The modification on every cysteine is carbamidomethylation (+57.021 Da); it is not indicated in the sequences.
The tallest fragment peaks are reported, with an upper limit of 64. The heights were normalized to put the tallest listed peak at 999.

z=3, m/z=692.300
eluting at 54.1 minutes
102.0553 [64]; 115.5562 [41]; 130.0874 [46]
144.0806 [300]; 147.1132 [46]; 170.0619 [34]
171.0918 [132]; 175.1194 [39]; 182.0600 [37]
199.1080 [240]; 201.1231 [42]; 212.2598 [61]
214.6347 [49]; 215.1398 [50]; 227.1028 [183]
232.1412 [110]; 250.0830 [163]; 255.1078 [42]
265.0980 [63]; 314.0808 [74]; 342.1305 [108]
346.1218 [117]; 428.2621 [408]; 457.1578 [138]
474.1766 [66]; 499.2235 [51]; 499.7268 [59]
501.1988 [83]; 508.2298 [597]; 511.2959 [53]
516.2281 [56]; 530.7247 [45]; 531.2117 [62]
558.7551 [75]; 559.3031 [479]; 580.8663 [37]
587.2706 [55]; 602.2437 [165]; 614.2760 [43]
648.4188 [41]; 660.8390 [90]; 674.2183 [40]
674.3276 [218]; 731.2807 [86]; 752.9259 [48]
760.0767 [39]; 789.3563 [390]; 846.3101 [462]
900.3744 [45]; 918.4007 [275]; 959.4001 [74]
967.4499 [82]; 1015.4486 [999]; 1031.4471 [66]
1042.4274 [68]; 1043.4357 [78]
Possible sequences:
1) [Formyl]-WMQGAEDLTPEDDMPVGR [0.85]
2) other [0.15]
Mods: formylation on the N-terminus | Chemical formula: C87H131N23O32S2 | Measured neutral mass: 2073.878 Da | Residues whose order the peaks leave open: W1-M2, G4-A5, P15-V16
Labelled peaks:
m/z 102.0553: E immonium
m/z 175.1194: y1
m/z 199.1080: int TP
m/z 214.6347: y4(2+)
m/z 215.1398: int LT
m/z 227.1028: int PE
m/z 232.1412: y2
m/z 342.1305: int PED
m/z 346.1218: b2
m/z 428.2621: y4
m/z 457.1578: b3-17
m/z 474.1766: b3
m/z 499.2235: y9-18(2+)
m/z 499.7268: y9-18(2+) iso1
m/z 508.2298: y9(2+)
m/z 558.7551: y10(2+)
m/z 559.3031: y5
m/z 602.2437: b5
m/z 674.3276: y6
m/z 731.2807: b6
m/z 789.3563: y7
m/z 846.3101: b7
m/z 918.4007: y8
m/z 959.4001: b8
m/z 1015.4486: y9
m/z 1042.4274: b9-18
m/z 1043.4357: b9-18 iso1

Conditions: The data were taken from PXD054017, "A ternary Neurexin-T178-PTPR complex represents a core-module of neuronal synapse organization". Organisms in this study: Mus musculus and Rattus norvegicus. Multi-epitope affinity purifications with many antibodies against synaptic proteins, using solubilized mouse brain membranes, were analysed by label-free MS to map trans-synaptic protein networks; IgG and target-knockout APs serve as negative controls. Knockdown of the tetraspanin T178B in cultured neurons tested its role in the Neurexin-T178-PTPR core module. Conditions of this sample: genotype: T178B knockdown (shRNA); treatment: affinity purification with anti-PTPRS; method: Q Exactive HF-X, HCD top25. The digestion used trypsin.